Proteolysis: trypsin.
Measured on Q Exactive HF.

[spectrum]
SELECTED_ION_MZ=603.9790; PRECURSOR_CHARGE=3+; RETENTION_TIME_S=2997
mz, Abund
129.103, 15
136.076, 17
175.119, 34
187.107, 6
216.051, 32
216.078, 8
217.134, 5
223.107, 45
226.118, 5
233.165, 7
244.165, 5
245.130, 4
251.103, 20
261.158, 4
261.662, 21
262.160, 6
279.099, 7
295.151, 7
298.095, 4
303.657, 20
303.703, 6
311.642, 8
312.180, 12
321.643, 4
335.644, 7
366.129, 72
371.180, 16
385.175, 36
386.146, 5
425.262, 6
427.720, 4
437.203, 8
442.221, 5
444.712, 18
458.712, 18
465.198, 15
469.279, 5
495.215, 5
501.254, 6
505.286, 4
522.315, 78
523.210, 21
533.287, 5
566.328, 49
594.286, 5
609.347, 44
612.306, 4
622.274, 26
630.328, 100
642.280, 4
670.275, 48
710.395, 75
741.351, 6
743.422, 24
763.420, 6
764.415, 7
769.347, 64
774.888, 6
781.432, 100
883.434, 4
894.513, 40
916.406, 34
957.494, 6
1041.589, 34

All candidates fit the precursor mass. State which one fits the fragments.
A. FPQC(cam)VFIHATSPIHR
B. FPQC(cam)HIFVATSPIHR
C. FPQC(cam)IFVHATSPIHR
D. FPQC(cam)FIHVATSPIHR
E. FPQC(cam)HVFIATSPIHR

Candidate E.

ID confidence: very strong
Peak identities: y1 175.119, a2 217.134, int. PQ 226.118, int. FI-CO 233.165, b2 245.130, int. FI 261.158, y4++ 261.662, y2-NH3 295.151, int. C(cam)H 298.095, y2 312.180, b5++ 335.644, b6++ 385.175, y3 425.262, b7++ 458.712, y4-NH3 505.286, y4 522.315, int. PQC(cam)H 523.210, y5 609.347, int. PQC(cam)HV 622.274, a5 642.280, b5 670.275, y6 710.395, b13-NH3++ 741.351, y7-H2O 763.420, y7-NH3 764.415, b6 769.347, y13-NH3++ 774.888, y7 781.432, y8 894.513, b7 916.406, y9 1041.589